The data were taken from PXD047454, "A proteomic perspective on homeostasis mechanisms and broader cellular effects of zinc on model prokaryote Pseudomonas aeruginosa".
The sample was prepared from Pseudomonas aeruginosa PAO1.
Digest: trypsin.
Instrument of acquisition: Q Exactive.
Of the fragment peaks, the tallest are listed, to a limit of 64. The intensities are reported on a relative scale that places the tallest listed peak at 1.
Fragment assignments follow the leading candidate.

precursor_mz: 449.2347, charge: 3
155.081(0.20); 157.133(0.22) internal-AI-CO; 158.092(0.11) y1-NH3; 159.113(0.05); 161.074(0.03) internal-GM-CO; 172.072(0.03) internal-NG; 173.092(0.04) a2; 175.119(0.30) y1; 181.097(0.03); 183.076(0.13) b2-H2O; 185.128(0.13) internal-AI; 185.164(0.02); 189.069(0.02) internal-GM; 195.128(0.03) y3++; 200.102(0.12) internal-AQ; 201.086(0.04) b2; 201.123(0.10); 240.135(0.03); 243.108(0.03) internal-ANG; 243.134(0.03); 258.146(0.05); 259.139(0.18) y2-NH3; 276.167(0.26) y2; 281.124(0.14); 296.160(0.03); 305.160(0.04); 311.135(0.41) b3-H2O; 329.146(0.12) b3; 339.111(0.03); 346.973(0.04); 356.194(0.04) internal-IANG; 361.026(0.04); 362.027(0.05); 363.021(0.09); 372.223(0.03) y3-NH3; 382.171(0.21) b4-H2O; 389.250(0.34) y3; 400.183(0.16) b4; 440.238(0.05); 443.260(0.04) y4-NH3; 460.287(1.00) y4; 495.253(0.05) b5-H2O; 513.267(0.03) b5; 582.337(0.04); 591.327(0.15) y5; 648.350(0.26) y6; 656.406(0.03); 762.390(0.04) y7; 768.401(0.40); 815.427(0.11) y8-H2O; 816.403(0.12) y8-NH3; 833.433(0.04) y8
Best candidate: EAQAIANGMALTR [99%]
Modifications: none
Molecular formula: C55H96N18O19S
Calculated mass: 1344.6820 Da
Share of listed intensity explained: 76%
From protein: Cytosol aminopeptidase (pepA, O68822)
Organism: Pseudomonas aeruginosa
Observed mass: 1344.682 Da
Residues the ladder does not order: E1-A2